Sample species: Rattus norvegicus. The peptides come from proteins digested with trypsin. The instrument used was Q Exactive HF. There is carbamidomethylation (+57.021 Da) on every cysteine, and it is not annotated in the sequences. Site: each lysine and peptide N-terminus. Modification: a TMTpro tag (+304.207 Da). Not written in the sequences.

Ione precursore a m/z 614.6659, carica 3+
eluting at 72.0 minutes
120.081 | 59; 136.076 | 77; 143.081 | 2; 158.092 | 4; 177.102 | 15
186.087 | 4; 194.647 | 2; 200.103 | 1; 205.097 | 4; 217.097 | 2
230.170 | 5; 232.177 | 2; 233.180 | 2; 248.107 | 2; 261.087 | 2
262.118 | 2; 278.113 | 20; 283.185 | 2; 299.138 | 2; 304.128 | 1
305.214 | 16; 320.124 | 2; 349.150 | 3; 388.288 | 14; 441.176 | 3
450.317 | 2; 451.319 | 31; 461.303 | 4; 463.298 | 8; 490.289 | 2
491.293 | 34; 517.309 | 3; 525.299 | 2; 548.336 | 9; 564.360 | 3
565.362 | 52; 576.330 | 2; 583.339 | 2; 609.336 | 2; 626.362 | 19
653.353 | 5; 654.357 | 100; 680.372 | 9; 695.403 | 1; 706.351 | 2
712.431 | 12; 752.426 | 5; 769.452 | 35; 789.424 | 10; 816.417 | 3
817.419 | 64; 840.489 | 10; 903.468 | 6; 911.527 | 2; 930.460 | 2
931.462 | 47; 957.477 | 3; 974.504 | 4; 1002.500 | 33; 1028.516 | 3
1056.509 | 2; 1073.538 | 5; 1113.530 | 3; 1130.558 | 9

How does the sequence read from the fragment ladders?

The 3+ precursor at m/z 614.6659 corresponds to a neutral mass of 1840.976 Da.

y ladder as read from the C-terminus, with water plus a proton (19.018) as the base:
y1 451.319: +432.301 = K(+304.21)
y2 565.362: +114.043 = N
y3 712.431: +147.069 = F
y4 769.452: +57.021 = G
y5 840.489: +71.037 = A
y6 911.527: +71.038 = A
Spacing between the final y ion and MH+: 930.46 = an unread stretch

Reading from the N-terminal end, the b series starts at a proton (1.007):
b1 491.293: +490.286 = W with the terminal +304.21
b2 654.357: +163.064 = Y
b3 817.419: +163.062 = Y
b4 931.462: +114.043 = N
b5 1002.500: +71.038 = A
b6 1073.538: +71.038 = A
b7 1130.558: +57.020 = G
MH+ minus water minus the last b ion: 693.41 = an unread stretch

The peptide matched here is WYYNAAGFNK; its mass is calculated as 1840.976 Da.

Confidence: almost certain
Interpreted peaks:
- 654.357: b2
- 136.076: immonium Y
- 817.419: b3
- 120.081: immonium F
- 565.362: y2
- 931.462: b4
- 769.452: y4
- 491.293: b1
- 1002.500: b5
- 451.319: y1
- 278.113: int YN
- 626.362: a2
- 305.214: intact tag
- 177.102: int GF-CO
- 712.431: y3
- 840.489: y5
- 789.424: a3
- 548.336: y2-NH3
- 1130.558: b7
- 463.298: a1
- 903.468: a4
- 1073.538: b6
- 752.426: y4-NH3
- 205.097: int GF
- 186.087: int NA
- 158.092: int NA-CO
- 974.504: a5
- 441.176: int YYN
- 349.150: int YNA
- 1113.530: b7-NH3
- 262.118: int FN
- 143.081: int AA
- 911.527: y6
- 283.185: y2++
- 1056.509: b6-NH3
- 200.103: int AAG
- 695.403: y3-NH3